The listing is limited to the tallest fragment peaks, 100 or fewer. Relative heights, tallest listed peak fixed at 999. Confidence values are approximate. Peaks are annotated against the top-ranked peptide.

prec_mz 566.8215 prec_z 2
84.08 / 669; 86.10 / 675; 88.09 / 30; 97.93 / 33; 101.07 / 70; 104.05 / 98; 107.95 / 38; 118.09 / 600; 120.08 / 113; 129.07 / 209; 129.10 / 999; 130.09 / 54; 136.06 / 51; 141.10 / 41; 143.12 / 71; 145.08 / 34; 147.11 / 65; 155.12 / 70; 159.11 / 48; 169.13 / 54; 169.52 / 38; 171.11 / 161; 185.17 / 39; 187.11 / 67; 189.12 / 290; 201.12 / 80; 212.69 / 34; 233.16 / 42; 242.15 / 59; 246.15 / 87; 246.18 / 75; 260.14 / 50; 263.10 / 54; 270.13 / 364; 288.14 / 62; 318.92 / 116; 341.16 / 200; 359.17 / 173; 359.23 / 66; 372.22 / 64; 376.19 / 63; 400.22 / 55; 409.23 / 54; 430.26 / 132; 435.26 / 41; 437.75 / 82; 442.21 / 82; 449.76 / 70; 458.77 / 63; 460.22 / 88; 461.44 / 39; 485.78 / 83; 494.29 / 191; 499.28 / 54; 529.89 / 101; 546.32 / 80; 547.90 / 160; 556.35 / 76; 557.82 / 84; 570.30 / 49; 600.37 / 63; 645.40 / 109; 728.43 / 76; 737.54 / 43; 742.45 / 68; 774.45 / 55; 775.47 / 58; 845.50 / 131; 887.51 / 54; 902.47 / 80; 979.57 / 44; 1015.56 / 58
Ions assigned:
147.11,y1+ +K
246.18,y2+ +V
546.32,y5+ +GKD
645.40,y6+ +V
742.45,y7+ +P
263.10,b2+ +FD
129.10,y1-H2O+
130.09,y1-NH3+
557.82,parent-H2O++
84.08,imm. K-NH3
120.08,imm. F
Rank 1: FDKPVGKDVK
Chance of being right: 0.85
Modified residues: none | Theoretical neutral mass: 1131.6288 Da | Precursor error: -0.3 ppm | Cleavage: one end was not made by the enzyme

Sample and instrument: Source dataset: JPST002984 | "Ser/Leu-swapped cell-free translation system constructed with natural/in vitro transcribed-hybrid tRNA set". Experimental condition: organism: none (cell-free translation system, Escherichia coli components); material: cell-free translation products (peptides). Proteins were cut into peptides with trypsin. Note that the data were acquired on Q Exactive with HCD fragmentation.